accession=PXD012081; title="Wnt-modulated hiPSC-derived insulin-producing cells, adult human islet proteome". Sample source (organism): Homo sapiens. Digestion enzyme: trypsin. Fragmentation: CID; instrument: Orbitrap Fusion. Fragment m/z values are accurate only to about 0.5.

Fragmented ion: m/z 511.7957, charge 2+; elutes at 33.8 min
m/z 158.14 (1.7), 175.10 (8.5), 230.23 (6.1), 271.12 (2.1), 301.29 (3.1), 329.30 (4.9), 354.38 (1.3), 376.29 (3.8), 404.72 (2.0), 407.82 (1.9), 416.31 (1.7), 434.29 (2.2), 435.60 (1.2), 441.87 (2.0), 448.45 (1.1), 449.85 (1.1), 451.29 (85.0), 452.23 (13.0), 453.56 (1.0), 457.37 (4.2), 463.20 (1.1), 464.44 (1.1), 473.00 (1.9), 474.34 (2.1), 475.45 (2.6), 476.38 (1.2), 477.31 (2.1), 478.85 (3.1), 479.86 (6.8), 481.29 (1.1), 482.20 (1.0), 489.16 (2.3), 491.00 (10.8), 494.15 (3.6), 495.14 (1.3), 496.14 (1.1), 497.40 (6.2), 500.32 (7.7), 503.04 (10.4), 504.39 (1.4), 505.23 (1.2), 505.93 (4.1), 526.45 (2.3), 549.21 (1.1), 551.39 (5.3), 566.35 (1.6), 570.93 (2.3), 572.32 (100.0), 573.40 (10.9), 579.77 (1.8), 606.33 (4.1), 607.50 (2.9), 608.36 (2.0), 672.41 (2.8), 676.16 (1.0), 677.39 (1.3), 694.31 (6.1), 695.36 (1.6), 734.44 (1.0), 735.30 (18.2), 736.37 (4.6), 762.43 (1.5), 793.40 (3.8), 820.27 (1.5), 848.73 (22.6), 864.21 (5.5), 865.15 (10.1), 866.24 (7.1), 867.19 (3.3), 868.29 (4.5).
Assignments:
175.10 → y1
451.29 → y3
572.32 → b4
735.30 → b5
271.12 → y2-NH3
434.29 → y3-NH3
497.40 → b3-H2O
503.04 → p-H2O++
452.23 → y3 M+1
573.40 → b4 M+1
736.37 → b5 M+1
Peptide call: (tmt)-DVAGYLR
Probability: 25%
Lower-ranked matches: (tmt)-VDAGYLR (prob. 5%)
The peaks leave doubt about the order of one residue pair.
Measured neutral mass: 1021.577 Da